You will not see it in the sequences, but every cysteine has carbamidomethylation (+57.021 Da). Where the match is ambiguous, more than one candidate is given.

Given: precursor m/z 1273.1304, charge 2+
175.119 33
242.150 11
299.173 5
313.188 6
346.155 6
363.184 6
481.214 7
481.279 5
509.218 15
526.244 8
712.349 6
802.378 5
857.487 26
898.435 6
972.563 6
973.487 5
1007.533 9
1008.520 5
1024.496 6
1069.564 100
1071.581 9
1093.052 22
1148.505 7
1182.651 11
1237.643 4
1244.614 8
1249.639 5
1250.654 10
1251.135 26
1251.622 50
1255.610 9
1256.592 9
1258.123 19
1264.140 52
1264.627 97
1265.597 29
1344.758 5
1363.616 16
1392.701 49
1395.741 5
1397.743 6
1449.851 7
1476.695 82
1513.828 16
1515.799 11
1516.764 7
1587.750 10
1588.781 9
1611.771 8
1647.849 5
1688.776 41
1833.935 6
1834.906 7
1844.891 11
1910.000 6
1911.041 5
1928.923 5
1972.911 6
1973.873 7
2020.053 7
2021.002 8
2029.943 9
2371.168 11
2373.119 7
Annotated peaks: y1 +R (175.119), y3 +GM (363.184), y4 +Y (526.244), y6 +SV (712.349), y7 +W (898.435), y9 +SY (1148.505), y11 +SQ (1363.616), y12 +I (1476.695), y14 +PD (1688.776), y15 +R (1844.891), y16++ +T (973.487), b2 +IQ (242.150), b3 +A (313.188), b8 (857.487), b10 +PD (1069.564), b11 +I (1182.651), b13 +SQ (1397.743), b15 +SY (1647.849), b16 +W (1833.935), b18 +SV (2020.053), b21 +YGM (2371.168), y3-NH3 (346.155), y4-NH3 (509.218), y16-NH3 (1928.923), y17-NH3 (2029.943), b5-H2O (481.279), precursor-H2O++ (1264.140), precursor-NH3++ (1264.627)
Assignment: IQASVTTRPDISQSYWSVYGMR (prob. 99%)
Elemental formula: C112H173N31O35S; Calculated monoisotopic mass: 2544.2431 Da; Protein: ATP-dependent RNA helicase DeaD (deaD, A0A6L9JST2); Residues the ladder does not order: I1-Q2, S4-T6, P9-D10, S12-Q13, S14-Y15, S17-V18, G20-M21

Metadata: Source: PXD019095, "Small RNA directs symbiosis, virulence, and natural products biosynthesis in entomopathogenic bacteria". Taxon: Photorhabdus laumondii. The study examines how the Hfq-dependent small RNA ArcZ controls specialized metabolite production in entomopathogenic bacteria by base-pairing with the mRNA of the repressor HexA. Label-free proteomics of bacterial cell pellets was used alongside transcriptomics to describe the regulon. Proteolytic enzyme: trypsin. Mass spectrometer used: Q Exactive.